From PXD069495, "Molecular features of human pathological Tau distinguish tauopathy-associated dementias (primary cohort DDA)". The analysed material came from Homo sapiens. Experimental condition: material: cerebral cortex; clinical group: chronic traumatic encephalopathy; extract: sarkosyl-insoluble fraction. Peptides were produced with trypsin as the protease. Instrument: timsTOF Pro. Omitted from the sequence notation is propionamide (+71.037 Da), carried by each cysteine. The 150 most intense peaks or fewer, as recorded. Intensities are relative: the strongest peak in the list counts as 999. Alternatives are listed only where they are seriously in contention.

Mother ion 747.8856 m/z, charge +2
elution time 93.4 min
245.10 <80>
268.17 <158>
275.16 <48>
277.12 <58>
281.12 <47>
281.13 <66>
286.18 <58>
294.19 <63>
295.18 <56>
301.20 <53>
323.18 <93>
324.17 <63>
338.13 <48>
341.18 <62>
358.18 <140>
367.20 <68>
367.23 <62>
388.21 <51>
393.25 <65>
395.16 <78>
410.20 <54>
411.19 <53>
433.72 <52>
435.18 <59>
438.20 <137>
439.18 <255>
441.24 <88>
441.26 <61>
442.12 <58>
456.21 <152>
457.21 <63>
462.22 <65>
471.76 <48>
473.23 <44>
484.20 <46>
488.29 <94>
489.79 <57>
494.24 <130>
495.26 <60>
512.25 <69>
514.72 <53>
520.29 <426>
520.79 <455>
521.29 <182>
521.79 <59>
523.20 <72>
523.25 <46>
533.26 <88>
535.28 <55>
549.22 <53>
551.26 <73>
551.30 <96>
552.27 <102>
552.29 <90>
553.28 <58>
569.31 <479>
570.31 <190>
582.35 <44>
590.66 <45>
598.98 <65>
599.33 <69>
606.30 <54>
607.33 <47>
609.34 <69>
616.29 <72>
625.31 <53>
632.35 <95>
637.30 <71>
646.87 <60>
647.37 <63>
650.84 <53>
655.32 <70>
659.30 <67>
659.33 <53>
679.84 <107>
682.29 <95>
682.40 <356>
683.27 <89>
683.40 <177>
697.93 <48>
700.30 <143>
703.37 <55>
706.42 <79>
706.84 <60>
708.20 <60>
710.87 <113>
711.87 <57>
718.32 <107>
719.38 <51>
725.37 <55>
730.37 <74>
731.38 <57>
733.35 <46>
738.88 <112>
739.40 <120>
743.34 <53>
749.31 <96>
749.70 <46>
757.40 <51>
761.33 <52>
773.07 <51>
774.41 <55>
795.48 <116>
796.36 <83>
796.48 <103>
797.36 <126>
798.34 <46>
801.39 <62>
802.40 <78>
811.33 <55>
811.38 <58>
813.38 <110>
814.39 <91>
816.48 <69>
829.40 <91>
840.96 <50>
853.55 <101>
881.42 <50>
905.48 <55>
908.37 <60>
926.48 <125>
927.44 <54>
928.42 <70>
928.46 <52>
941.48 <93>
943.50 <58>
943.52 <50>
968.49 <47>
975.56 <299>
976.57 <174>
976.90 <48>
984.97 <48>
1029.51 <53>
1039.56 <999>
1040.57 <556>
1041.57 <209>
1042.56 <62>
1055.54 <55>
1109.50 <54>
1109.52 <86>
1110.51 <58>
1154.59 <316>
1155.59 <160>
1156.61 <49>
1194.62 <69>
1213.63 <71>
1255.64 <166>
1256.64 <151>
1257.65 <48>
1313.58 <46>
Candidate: [Formyl]-LNTDPMLLQFFK (doubtful)
Observed mass: 1493.757 Da
Fragment assignments: [(569.31, "y4"), (682.40, "y5"), (570.31, "y4 13C"), (683.40, "y5 13C"), (700.30, "b6"), (926.48, "b8"), (795.48, "y6"), (738.88, "prec-18(2+)"), (813.38, "b7"), (796.48, "y6 13C"), (551.30, "y4-18"), (682.29, "b6-18"), (552.29, "y4-17"), (683.27, "b6-17"), (796.36, "b7-17"), (294.19, "y2"), (441.26, "y3")]